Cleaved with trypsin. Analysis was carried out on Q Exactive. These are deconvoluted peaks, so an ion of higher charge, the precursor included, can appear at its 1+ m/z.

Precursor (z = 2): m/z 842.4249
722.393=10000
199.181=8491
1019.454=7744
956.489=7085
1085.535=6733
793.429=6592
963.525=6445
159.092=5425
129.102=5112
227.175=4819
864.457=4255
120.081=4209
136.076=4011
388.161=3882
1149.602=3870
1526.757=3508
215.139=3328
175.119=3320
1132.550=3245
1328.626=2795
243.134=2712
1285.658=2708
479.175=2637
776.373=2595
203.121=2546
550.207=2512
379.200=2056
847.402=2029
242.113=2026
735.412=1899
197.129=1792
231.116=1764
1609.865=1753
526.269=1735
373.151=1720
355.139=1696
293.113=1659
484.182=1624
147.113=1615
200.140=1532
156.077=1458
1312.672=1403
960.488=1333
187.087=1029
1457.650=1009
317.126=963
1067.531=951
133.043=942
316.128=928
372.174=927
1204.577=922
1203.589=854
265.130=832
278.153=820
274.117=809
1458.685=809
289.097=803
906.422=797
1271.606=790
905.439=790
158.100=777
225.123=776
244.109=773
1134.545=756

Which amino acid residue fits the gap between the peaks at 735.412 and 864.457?
Gap 129.045: glutamate (E), residue mass 129.043.

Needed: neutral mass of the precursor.
1682.835 Da; that is (m/z − 1.00728) times 2.

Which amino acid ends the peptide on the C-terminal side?
Arginine, written R.

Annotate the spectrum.
175.12 is y_1 +R, 735.41 is y_6, 864.46 is y_7 +E, 963.53 is y_8 +V, 1149.60 is y_9 +W, 1312.67 is y_10 +Y, 243.13 is b_2 +EL, 372.17 is b_3 +E, 225.12 is b_2-H2O, 215.14 is a_2, 136.08 is immonium Y, 159.09 is immonium W

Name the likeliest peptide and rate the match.
ELEYWVEYANLVR
Certainty: 0.99